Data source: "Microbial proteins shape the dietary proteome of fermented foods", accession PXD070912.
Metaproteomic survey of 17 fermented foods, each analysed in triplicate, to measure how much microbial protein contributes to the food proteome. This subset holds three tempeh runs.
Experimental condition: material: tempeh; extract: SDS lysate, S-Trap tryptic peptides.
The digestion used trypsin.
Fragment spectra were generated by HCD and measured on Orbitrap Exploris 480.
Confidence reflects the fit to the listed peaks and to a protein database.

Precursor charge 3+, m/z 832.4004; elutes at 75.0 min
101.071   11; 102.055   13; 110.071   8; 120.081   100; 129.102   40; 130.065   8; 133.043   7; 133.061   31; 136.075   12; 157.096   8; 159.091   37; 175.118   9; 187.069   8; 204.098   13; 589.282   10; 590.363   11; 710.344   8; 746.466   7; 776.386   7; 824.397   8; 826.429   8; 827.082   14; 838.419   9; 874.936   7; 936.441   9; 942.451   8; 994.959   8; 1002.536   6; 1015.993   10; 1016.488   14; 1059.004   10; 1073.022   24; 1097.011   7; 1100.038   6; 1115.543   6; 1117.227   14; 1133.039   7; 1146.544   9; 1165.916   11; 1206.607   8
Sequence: VGFSTSSLHSHGVKC(cam)ADLFNFAN
Match probability: 0.90
Mods: carbamidomethylation on C15; Formula: C110H163N31O34S; Calculated monoisotopic mass: 2494.1699 Da; Precursor error: +3.8 ppm; Observed mass: 2494.179 Da; Cleavage: one end was not made by the enzyme
Assigned peaks: 110.071: imm(H); 120.081: imm(F); 129.102: a2; 133.043: imm(C(cam)); 133.061: y1; 157.096: b2; 187.069: y2-NH3; 204.098: y2; 942.451: b18^2; 1015.993: b19^2; 1016.488: b19^2+i; 1073.022: b20^2; 1146.544: b21^2